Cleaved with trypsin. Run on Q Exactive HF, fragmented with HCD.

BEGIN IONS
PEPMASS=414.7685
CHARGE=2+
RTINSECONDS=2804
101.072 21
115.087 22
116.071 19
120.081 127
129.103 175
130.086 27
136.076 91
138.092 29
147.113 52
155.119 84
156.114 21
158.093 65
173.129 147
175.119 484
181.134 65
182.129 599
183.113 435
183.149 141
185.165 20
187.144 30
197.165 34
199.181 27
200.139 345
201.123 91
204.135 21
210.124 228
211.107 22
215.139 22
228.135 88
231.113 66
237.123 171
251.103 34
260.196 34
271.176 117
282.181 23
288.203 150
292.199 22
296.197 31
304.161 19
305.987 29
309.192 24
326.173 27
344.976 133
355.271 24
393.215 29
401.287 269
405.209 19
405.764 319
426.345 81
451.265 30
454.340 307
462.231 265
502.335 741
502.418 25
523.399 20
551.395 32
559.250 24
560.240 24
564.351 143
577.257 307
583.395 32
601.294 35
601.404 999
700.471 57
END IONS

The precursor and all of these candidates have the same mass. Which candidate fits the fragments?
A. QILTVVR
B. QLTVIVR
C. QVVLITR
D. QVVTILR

D fits best. Per candidate, the matched b and y ions number 2 for A, 2 for B, 5 for C and 7 for D.

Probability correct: 99%
Annotation:
y_5 601.404
y_4 502.335
y_1 175.119
internal VT-H2O 183.113
a_2 200.139
precursor-H2O²⁺ 405.764
y_3 401.287
b_2-H2O 210.124
y_2 288.203
internal VT-CO 173.129
y_2-NH3 271.176
internal VT 201.123
b_2 228.135
y_1-NH3 158.093
y_6 700.471
y_5-H2O 583.395
internal TI-CO 187.144
b_3-H2O 309.192
b_2-NH3 211.107
y_5-H2O²⁺ 292.199
internal TI 215.139
a_1 101.072
Probable second peptide in the scan: KILVPIDGTER (3+, m/z 414.25): y_2 304.161, b_3 355.271, y_3 405.209, b_4 454.340, y_4 462.231, b_5 551.395, y_5 577.257